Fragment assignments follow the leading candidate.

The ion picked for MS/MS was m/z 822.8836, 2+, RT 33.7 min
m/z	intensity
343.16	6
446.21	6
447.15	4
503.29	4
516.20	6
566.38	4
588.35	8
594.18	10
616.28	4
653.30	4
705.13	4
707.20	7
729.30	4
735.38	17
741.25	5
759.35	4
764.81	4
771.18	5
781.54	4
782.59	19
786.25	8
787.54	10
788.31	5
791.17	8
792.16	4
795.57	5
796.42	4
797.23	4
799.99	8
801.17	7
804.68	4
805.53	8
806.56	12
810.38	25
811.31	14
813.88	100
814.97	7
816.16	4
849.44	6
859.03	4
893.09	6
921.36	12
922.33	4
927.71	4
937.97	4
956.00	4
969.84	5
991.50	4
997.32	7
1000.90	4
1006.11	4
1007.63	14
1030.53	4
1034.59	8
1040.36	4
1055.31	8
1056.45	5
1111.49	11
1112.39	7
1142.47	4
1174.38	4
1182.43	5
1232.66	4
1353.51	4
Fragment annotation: 588.35 y6 | 735.38 y7 | 806.56 y8 | 921.36 y9 | 1034.59 y10 | 594.18 b5-NH3 | 707.20 b6-NH3 | 1040.36 b9-NH3 | 1111.49 b10-NH3 | 1182.43 b11-NH3 | 813.88 p-H2O^2 | 922.33 y9 13C | 1112.39 b10-NH3 13C
Best candidate: QYDGM(ox)LDAFAALEGK (0.99)
Elemental formula: C72H109N17O25S
Precursor error: +1.5 ppm
Bond coverage: 5 of 14
Neutral mass: 1643.753 Da
Order taken from the database: Q1-M5, A10-K15

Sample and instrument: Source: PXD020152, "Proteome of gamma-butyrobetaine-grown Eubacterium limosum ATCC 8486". The origin of the sample is Eubacterium limosum. Conditions of this sample: strain: ATCC 8486; genome: CP019962.1; material: cells; treatment: gamma-butyrobetaine as growth substrate; dose: 50 mM; medium: defined anaerobic low salt medium. The proteins were cleaved with trypsin. The data come from Orbitrap Fusion. Low-resolution MS/MS; allow 0.5 m/z on fragment masses.